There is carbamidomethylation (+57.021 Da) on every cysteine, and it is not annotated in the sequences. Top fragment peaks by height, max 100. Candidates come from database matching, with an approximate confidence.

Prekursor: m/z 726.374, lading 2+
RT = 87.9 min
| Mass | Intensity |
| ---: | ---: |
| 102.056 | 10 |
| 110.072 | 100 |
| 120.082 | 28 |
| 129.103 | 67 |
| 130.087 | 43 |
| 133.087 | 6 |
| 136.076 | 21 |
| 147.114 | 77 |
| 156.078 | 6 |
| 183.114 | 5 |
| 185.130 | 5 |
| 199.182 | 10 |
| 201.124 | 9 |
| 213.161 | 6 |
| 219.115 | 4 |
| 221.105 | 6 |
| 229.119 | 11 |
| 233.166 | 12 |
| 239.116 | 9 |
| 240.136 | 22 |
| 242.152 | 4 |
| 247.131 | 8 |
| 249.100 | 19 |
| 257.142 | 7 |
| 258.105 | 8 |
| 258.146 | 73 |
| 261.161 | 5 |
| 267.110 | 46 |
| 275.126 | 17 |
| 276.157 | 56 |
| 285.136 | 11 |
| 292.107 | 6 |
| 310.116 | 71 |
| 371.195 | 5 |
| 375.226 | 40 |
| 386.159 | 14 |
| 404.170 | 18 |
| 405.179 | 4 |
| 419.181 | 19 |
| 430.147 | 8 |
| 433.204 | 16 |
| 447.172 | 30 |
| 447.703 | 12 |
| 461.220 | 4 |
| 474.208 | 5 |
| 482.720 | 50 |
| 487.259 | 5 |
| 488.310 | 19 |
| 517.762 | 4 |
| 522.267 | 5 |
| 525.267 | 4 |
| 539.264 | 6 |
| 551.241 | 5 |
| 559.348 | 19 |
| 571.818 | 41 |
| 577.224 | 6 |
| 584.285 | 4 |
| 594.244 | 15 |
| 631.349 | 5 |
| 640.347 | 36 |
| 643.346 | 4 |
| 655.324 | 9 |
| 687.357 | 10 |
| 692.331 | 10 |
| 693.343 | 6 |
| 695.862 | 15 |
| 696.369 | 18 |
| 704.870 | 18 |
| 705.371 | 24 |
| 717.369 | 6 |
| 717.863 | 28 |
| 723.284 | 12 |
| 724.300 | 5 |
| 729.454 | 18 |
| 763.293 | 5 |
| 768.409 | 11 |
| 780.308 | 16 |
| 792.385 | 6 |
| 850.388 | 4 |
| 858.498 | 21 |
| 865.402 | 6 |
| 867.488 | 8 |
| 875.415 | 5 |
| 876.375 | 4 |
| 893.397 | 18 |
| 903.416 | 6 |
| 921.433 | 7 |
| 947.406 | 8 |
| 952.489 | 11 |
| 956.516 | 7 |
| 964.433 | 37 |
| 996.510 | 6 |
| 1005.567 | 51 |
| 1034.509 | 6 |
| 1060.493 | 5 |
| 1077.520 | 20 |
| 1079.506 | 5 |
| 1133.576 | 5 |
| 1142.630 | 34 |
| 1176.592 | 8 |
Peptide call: [Carbamyl]-EHHFEGIALVEK
Posterior probability: 99%
Alternatives: nothing close
Modified residues: carbamylation on the N-terminus
Formula: C65H98N18O20
Theoretical neutral mass: 1450.7205 Da
Bonds covered: 11 of 11
Neutral mass: 1450.733 Da
Order not fixed by the main ion series: none
Annotation: {"immonium E": 102.056, "immonium H": 110.072, "immonium F": 120.082, "y(1)-H2O": 129.103, "y(1)-NH3": 130.087, "y(1)": 147.114, "internal IA": 185.130, "internal VE-CO": 201.124, "internal LV": 213.161, "internal VE": 229.119, "internal GIA": 242.152, "internal HH-CO": 247.131, "internal HF-CO": 257.142, "y(2)-H2O": 258.146, "internal HH": 275.126, "y(2)": 276.157, "internal HF": 285.136, "b(2)-H2O": 292.107, "b(2)": 310.116, "internal EGIA": 371.195, "y(3)": 375.226, "a(3)": 419.181, "b(3)": 447.172, "b(8)^2": 482.720, "y(4)": 488.310, "b(9)^2": 539.264, "internal HHFE": 551.241, "y(5)": 559.348, "y(10)^2": 571.818, "b(4)": 594.244, "y(11)^2": 640.347, "parent-H2O^2": 717.369, "parent-NH3^2": 717.863, "b(5)": 723.284, "y(7)": 729.454, "b(6)": 780.308, "y(8)": 858.498, "a(7)": 865.402, "b(7)": 893.397, "b(8)": 964.433, "y(9)": 1005.567, "b(9)": 1077.520, "y(10)": 1142.630, "b(10)": 1176.592}

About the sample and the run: Sample source (organism): Homo sapiens. Sample details: method: Q Exactive, LC-MS/MS. Digestion: trypsin. Fragmented by HCD.